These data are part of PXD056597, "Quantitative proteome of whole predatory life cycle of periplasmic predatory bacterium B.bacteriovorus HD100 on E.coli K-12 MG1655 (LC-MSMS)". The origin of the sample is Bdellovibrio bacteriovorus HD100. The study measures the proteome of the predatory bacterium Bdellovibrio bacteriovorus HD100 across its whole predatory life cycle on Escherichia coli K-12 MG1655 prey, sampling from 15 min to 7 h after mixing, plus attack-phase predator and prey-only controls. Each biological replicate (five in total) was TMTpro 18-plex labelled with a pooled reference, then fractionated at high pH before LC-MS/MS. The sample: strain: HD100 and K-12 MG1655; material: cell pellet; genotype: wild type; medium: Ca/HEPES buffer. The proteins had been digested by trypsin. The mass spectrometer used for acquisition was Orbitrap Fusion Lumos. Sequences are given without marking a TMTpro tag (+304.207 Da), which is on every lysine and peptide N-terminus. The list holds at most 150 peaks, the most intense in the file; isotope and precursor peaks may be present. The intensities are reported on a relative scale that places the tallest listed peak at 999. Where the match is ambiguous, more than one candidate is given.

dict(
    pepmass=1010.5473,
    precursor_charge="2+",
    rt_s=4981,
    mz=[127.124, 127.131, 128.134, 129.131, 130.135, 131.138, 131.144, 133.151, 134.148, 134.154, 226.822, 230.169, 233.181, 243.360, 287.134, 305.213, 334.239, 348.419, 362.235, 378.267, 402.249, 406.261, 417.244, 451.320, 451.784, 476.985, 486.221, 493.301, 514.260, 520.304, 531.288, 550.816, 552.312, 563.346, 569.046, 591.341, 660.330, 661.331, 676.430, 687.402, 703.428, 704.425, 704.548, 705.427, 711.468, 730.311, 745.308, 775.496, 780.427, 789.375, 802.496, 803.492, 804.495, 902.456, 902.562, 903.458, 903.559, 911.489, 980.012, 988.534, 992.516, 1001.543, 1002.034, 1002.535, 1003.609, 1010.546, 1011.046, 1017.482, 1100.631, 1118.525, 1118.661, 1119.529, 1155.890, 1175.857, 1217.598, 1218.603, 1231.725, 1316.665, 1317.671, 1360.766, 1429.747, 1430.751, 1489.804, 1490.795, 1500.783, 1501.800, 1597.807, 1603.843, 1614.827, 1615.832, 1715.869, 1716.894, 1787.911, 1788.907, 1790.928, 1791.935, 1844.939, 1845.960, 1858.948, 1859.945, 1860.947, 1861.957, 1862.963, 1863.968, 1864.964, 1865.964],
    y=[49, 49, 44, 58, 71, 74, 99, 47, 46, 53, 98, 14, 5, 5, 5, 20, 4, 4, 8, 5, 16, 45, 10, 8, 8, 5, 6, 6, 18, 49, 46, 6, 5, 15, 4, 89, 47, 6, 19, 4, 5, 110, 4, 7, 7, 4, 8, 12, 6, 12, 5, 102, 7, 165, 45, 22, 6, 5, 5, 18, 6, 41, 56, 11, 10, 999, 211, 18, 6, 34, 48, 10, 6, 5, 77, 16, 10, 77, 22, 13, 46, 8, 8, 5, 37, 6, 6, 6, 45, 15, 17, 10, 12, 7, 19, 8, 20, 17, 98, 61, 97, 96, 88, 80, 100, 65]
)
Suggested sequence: TNALVVTDIEENLER
Confidence: 99%
Modified residues: only the fixed ones
Chemical formula: C80[13C]7H147N21[15N]2O31
Monoisotopic mass: 2019.0809 Da
Share of listed intensity explained: 74%
Cleavages seen: 12 of 14
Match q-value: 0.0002
Protein match: Fimbrial assembly protein (pilQ, Q6MPI6)
Protein positions: 443-457
Fragment assignments: precursor(2+) 1010.546, precursor(2+) iso1 1011.046, y7 902.456, b4 704.425, b5 803.492, tag reporter 131.144, b3 591.341, y11 1316.665, y10 1217.598, tag reporter 131.138, tag reporter 130.135, tag reporter 129.131, precursor-NH3(2+) 1002.034, tag reporter 134.154, tag reporter 127.131, b2 520.304, tag reporter 127.124, tag reporter 133.151, y5 660.330, y12 1429.747, y4 531.288, tag reporter 134.148, b1 406.261, y14 1614.827, b6 902.562, tag reporter 128.134, precursor-H2O(2+) 1001.543, y13 1500.783, y9 1118.525, y11 iso1 1317.671, y7 iso1 903.458, cleaved tag 305.213, a4 676.430, y8 1017.482, y4-NH3 514.260, y10 iso1 1218.603, a3 563.346, y14 iso1 1615.832, b10 1360.766, a5 775.496, y6 789.375, precursor-NH3(2+) iso1 1002.535, y9 iso1 1119.529, y3 417.244, b9 1231.725, b7 1003.609, b11 1489.804, y12 iso1 1430.751, b5 iso1 804.495, b4 iso1 705.427, internal IEEN 486.221, b8-H2O 1100.631, b12 1603.843, y14-NH3 1597.807, y5 iso1 661.331, b6 iso1 903.559, a1 378.267, y2-NH3 287.134, b11 iso1 1490.795, b4-NH3 687.402